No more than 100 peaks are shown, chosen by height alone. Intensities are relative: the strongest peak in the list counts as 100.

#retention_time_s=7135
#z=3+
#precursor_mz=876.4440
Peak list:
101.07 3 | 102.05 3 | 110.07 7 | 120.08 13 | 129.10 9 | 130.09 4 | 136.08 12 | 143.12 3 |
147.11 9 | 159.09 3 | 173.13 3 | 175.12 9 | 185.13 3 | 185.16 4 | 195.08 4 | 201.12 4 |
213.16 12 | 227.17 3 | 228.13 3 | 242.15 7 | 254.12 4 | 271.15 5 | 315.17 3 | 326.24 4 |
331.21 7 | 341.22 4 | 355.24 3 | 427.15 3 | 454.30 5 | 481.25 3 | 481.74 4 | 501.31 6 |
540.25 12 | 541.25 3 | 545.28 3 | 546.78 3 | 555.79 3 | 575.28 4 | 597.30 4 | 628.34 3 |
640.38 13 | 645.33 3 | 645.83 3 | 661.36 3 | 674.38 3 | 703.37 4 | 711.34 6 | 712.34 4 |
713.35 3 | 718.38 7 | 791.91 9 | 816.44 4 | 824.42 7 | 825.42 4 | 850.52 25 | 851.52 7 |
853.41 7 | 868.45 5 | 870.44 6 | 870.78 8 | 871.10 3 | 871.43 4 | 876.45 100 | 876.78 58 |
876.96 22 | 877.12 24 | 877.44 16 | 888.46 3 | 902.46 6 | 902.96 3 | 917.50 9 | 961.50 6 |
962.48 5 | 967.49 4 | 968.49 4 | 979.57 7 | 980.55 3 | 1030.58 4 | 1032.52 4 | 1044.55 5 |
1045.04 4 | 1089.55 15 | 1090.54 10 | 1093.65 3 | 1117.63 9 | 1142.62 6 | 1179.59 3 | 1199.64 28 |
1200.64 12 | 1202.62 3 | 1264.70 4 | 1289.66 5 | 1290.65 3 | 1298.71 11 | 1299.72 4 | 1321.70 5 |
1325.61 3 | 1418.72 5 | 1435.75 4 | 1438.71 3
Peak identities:
ion	m/z
y1 +R	175.12
y5	597.30
y6 +N	711.34
y7 +L	824.42
y8 +H	961.50
y8++	481.25
y9 +A	1032.52
y10 +G	1089.55
y10++	545.28
y11 +I	1202.62
y12 +S	1289.66
y12++	645.33
y13 +E	1418.72
y19++	1044.55
b2 +NR	271.15
b5 +PGN(deam)	540.25
b8 +ALE	853.41
b10++ +KE	555.79
b13++ +VES	713.35
b17++	902.46
b2-NH3	254.12
b10-H2O++	546.78
a8	825.42
p-H2O+++	870.44
internal IGA	242.15
Imm-E	102.05
Imm-H	110.07
Imm-Y	136.08
b5 M+1	541.25
y12++ M+1	645.83
p-H2O+++ M+1	870.78
b17++ M+1	902.96
Proposed sequence: NRPGN(deam)ALEKEVESIGAHLNAYSTR, probable
Molecular formula: C111H179N35O39
Error: +0.1 ppm
Bond coverage: 14 of 23
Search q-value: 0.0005
Protein: Cytochrome b-c1 complex subunit 1, mitochondrial (Uqcrc1, Q9CZ13)
Taxon: Mus musculus

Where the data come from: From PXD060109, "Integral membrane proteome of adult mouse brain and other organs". The sample originates from Mus musculus. Conditions of this sample: genotype: wild type; material: kidney; extract: integral membrane fraction (carbonate-extracted); time: adult. Digested with trypsin.